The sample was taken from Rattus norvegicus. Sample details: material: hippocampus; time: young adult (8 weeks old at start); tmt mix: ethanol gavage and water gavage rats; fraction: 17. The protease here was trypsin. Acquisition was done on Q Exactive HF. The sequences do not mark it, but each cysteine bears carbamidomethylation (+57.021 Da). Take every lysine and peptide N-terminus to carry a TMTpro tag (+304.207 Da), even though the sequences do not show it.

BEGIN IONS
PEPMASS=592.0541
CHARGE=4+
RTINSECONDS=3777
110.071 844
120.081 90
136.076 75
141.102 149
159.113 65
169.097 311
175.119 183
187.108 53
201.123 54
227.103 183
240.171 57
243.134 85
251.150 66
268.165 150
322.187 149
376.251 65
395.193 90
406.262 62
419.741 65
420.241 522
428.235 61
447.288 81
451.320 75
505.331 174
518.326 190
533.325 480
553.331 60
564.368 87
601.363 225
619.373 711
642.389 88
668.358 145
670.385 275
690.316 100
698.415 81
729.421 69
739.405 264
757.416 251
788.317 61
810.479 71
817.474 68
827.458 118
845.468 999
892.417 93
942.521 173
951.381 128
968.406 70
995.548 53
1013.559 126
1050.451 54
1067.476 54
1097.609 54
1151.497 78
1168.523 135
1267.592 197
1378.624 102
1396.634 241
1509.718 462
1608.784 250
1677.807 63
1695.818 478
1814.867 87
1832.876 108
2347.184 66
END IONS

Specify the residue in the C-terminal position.
The residue is arginine (R).

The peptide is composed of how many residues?
Residues: 17.

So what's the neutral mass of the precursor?
Computed: 2364.187 Da. Method: (m/z − 1.00728) × 4.

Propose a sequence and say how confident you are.
#1 DIHSVLEVTVYDEDRDR (secure, 99%)

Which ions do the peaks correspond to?
  110.071 imm. H
  136.076 imm. Y
  159.113 int(SV-CO)
  169.097 int(SV-H2O)
  175.119 y1
  187.108 int(SV)
  201.123 int(VT)
  243.134 int(LE)
  251.150 int(IH)
  419.741 b5-H2O++
  420.241 b1
  428.235 y3-H2O
  505.331 a2
  533.325 b2
  642.389 a3
  670.385 b3
  690.316 y5
  729.421 a4
  739.405 b4-H2O
  757.416 b4
  788.317 y6-NH3
  951.381 y7-NH3
  968.406 y7
  1050.451 y8-NH3
  1067.476 y8
  1151.497 y9-NH3
  1168.523 y9
  1267.592 y10
  1378.624 y11-H2O
  1396.634 y11
  1509.718 y12
  1608.784 y13
  1677.807 y14-H2O
  1695.818 y14
  1814.867 y15-H2O
  1832.876 y15